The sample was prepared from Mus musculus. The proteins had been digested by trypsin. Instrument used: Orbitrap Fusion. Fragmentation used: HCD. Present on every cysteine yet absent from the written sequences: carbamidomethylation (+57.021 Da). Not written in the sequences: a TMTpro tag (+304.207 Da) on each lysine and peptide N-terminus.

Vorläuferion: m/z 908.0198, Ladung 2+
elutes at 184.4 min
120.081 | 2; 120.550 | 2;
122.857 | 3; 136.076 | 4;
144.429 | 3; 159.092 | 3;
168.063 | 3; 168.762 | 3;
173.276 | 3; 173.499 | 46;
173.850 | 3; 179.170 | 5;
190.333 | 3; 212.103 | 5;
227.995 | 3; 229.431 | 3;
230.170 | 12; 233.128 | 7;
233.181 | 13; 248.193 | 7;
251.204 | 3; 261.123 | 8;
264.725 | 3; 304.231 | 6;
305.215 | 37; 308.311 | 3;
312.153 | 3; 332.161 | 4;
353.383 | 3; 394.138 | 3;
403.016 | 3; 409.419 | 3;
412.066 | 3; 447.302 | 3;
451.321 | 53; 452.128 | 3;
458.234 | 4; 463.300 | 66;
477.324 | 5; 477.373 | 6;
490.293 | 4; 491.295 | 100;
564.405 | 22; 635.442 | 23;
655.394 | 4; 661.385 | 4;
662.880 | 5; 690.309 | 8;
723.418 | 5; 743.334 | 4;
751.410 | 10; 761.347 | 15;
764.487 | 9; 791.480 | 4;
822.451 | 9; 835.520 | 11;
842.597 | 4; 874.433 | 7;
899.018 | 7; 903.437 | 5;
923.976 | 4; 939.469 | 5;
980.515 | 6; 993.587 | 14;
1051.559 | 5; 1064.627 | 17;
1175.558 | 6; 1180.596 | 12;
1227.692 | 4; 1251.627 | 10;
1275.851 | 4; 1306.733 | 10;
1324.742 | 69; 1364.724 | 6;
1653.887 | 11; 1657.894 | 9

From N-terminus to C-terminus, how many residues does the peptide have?
A total of 11 residues.

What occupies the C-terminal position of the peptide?
It is lysine (K).

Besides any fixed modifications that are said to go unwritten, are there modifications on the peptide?
No modifications to list.

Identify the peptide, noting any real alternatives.
#1 WPYAGTAEAIK | very strong, 99%

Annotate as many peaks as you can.
immonium Y at 136.076, immonium W at 159.092, int PY-28 at 233.128, int PY at 261.123, cleaved tag at 305.215, int PYA at 332.161, y1 at 451.321, a1 at 463.300, b1 at 491.295, y2 at 564.405, y3 at 635.442, y10^2 at 662.880, a3 at 723.418, b3 at 751.410, y4 at 764.487, b4 at 822.451, y5 at 835.520, parent-18^2 at 899.018, b6 at 980.515, y7 at 993.587, b7 at 1051.559, y8 at 1064.627, b8 at 1180.596, y9 at 1227.692, b9 at 1251.627, y10-18 at 1306.733, y10 at 1324.742, b10 at 1364.724

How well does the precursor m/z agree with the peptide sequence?
Taking 908.0185 as the calculated m/z, the error equals +1.5 ppm.

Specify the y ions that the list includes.
y1, y2, y3, y4, y5, y7, y8, y9 and y10.

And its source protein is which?
Glutamine amidotransferase-like class 1 domain-containing protein 3, mitochondrial (Gatd3, Q9D172), residues 202 to 212; number of other genes with the same peptide: 1.